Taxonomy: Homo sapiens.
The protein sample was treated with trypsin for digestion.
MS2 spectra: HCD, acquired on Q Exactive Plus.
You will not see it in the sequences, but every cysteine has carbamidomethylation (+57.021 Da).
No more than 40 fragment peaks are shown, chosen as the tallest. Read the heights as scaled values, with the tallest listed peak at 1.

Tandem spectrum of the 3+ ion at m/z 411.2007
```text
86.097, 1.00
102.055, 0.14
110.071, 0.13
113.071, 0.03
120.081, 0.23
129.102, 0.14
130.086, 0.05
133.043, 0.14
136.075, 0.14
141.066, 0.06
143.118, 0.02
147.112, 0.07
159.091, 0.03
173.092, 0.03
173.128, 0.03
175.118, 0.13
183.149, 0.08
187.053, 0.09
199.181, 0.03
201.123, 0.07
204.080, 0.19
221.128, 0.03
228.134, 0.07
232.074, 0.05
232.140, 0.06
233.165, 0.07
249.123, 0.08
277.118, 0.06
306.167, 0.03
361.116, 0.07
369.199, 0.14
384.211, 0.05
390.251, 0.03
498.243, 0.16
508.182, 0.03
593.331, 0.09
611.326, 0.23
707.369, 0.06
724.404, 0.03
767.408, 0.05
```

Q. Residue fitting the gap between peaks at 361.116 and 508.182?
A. The spacing comes out at 147.066. That corresponds to phenylalanine (F), residue mass 147.068.

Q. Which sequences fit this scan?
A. CAEFILEHGR, probability 99%

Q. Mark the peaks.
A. 175.118 (y1), 232.140 (y2), 369.199 (y3), 498.243 (y4), 611.326 (y5), 306.167 (y5^2+), 724.404 (y6), 232.074 (b2), 361.116 (b3), 508.182 (b4), 133.043 (a1), 204.080 (a2), 249.123 (int. EF-28), 277.118 (int. EF), 86.097 (imm L/I), 102.055 (imm E), 110.071 (imm H), 120.081 (imm F)